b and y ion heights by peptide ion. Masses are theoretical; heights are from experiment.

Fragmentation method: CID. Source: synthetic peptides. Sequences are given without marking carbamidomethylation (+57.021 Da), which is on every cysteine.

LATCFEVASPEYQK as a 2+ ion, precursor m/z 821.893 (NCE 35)
275.171[4] = y2
286.176[1] = b3
438.235[10] = y3
446.207[2] = b4
567.277[2] = y4
593.275[4] = b5
599.293[1] = y10^2
664.330[80] = y5
679.308[4] = y11^2
722.318[13] = b6
729.832[25] = y12^2
751.362[100] = y6
765.351[3] = y13^2
892.423[39] = b8
921.468[29] = y8
979.455[17] = b9
1050.510[22] = y9
1197.579[15] = y10
1205.551[7] = b11
1357.609[4] = y11
1368.614[6] = b12
1458.657[1] = y12
1496.673[5] = b13

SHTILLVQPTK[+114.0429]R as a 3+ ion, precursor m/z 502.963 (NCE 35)
175.119[1] = y1
225.098[2] = b2
308.182[32] = y4^2
326.146[1] = b3
333.203[4] = b6^2
372.212[8] = y5^2
382.737[48] = b7^2
417.257[2] = y2
421.746[8] = y6^2
439.230[3] = b4
446.766[18] = b8^2
478.288[1] = y7^2
495.293[1] = b9^2
518.305[4] = y3
534.830[1] = y8^2
552.314[5] = b5
591.372[2] = y9^2
615.357[100] = y4
641.896[6] = y10^2
665.398[42] = b6
666.885[3] = b11^2
743.416[13] = y5
764.466[19] = b7
892.525[7] = b8

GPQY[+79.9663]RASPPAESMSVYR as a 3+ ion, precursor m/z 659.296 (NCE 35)
338.182[2] = y2
420.674[4] = b7^2
437.251[2] = y3
469.200[7] = b8^2
517.726[2] = b9^2
520.247[4] = y9^2
524.283[8] = y4
526.170[2] = b4
553.245[8] = b10^2
568.774[100] = y10^2
612.290[3] = y11^2
617.766[10] = b11^2
647.808[5] = y12^2
655.323[1] = y5
682.271[1] = b5
725.859[8] = y13^2
742.355[10] = y6
753.308[3] = b6
770.319[1] = b14^2
819.853[1] = b15^2
840.340[26] = b7
847.374[7] = y14^2
871.398[8] = y7
901.384[1] = b16^2
911.403[3] = y15^2
942.435[4] = y8
1039.488[10] = y9
1136.541[5] = y10

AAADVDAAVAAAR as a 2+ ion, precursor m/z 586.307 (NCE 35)
175.119[3] = y1
214.119[3] = b3
246.156[12] = y2
317.193[29] = y3
329.146[12] = b4
388.230[53] = y4
422.238[1] = y9^2
428.214[34] = b5
479.751[1] = y10^2
487.299[37] = y5
515.270[24] = y11^2
543.241[15] = b6
550.788[3] = y12^2
558.336[32] = y6
614.278[15] = b7
629.373[22] = y7
685.315[22] = b8
744.400[100] = y8
784.384[35] = b9
843.468[24] = y9
855.421[29] = b10
926.458[15] = b11
958.495[18] = y10
997.495[7] = b12
1029.532[13] = y11

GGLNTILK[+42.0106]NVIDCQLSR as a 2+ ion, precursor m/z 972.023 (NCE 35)
342.177[3] = b4
375.235[9] = y3
443.225[4] = b5
503.294[8] = y4
556.309[4] = b6
583.351[4] = b11^2
640.864[2] = b12^2
663.324[45] = y5
669.393[4] = b7
694.372[5] = y11^2
778.351[100] = y6
801.438[3] = y13^2
839.499[14] = b8
841.451[5] = b15^2
858.459[3] = y14^2
884.967[3] = b16^2
891.435[71] = y7
915.001[14] = y15^2
943.512[82] = y16^2
953.541[31] = b9
990.504[20] = y8
1052.610[28] = b10
1104.547[93] = y9
1165.694[28] = b11
1274.652[60] = y10
1280.721[19] = b12
1387.736[66] = y11
1440.752[7] = b13
1500.820[16] = y12
1568.810[8] = b14
1601.868[5] = y13
1681.894[14] = b15
1768.926[5] = b16

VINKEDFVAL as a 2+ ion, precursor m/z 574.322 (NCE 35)
203.139[29] = y2
213.160[8] = b2
302.207[4] = y3
327.203[3] = b3
449.276[5] = y4
455.298[3] = b4
473.256[28] = b8^2
508.774[100] = b9^2
524.787[2] = y9^2
564.303[1] = y5
584.340[3] = b5
693.345[2] = y6
699.367[8] = b6
821.440[4] = y7
846.436[15] = b7
935.483[38] = y8
945.504[90] = b8
1016.541[23] = b9

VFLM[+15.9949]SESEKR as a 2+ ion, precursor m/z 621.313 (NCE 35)
247.144[19] = b2
303.214[35] = y2
360.228[12] = b3
432.257[8] = y3
441.703[12] = y7^2
498.245[100] = y8^2
507.264[8] = b4
519.289[19] = y4
571.779[54] = y9^2
648.331[8] = y5
735.363[42] = y6
882.399[31] = y7
939.413[12] = b8
995.483[27] = y8

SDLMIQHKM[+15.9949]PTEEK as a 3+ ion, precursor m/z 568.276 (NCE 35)
203.066[7] = b2
276.155[18] = y2
316.150[21] = b3
375.671[1] = y6^2
405.198[1] = y3
439.718[12] = y7^2
447.191[10] = b4
477.247[2] = b8^2
508.247[11] = y8^2
550.765[15] = b9^2
560.275[34] = b5
572.277[2] = y9^2
599.291[1] = b10^2
603.298[15] = y5
628.819[69] = y10^2
688.333[3] = b6
694.339[100] = y11^2
714.336[70] = b12^2
750.881[95] = y12^2
778.858[16] = b13^2
808.395[9] = y13^2
825.392[4] = b7
878.429[4] = y7
953.487[5] = b8
1015.488[2] = y8

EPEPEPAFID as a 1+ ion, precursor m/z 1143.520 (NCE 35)
356.145[6] = b3
394.197[1] = y3
453.198[4] = b4
562.287[87] = y5
582.241[3] = b5
691.330[3] = y6
750.330[9] = b7
788.383[100] = y7
897.399[29] = b8
917.425[15] = y8
1010.483[88] = b9
1014.478[3] = y9

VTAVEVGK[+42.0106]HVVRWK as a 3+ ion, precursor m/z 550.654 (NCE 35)
201.123[5] = b2
272.160[1] = b3
371.229[1] = b4
412.748[1] = y6^2
500.271[1] = b5
526.312[4] = y8^2
531.801[4] = b10^2
575.846[6] = y9^2
640.367[17] = y10^2
689.901[18] = y11^2
725.420[100] = y12^2
775.944[25] = y13^2

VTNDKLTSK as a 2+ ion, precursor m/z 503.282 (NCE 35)
147.113[7] = y1
201.123[14] = b2
234.145[6] = y2
279.648[1] = b5^2
315.166[1] = b3
335.193[10] = y3
336.190[4] = b6^2
346.203[1] = y6^2
403.224[53] = y7^2
430.193[14] = b4
448.277[11] = y4
453.748[100] = y8^2
558.288[11] = b5
576.372[19] = y5
671.372[10] = b6
691.398[23] = y6
772.420[6] = b7
805.441[39] = y7
859.452[10] = b8
906.489[7] = y8

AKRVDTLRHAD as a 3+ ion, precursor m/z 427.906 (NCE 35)
134.045[6] = y1
205.082[12] = y2
249.625[2] = y4^2
285.672[18] = b5^2
306.167[5] = y5^2
336.195[2] = b6^2
342.141[5] = y3
356.690[100] = y6^2
392.737[4] = b7^2
414.204[4] = y7^2
455.309[4] = b4
463.738[5] = y8^2
470.788[22] = b8^2
498.242[10] = y4
539.317[100] = b9^2
541.789[17] = y9^2
570.336[54] = b5
574.836[21] = b10^2
605.836[5] = y10^2
611.326[4] = y5
712.374[7] = y6

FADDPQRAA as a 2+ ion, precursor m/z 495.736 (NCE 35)
161.092[3] = y2
219.113[30] = b2
271.656[5] = y5^2
317.193[13] = y3
329.169[1] = y6^2
334.140[16] = b3
386.683[5] = y7^2
415.693[23] = b7^2
422.201[6] = y8^2
445.252[9] = y4
449.167[65] = b4
451.212[97] = b8^2
542.305[100] = y5
546.219[10] = b5
657.331[24] = y6
674.278[7] = b6
772.358[73] = y7
830.379[16] = b7
843.396[10] = y8

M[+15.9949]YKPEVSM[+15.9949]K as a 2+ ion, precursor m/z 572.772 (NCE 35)
311.106[21] = b2
353.676[7] = y6^2
381.180[14] = y3
417.723[14] = y7^2
439.201[14] = b3
480.249[29] = y4
499.720[14] = b8^2
665.296[21] = b5
706.344[100] = y6
764.365[21] = b6
834.439[21] = y7
998.432[14] = b8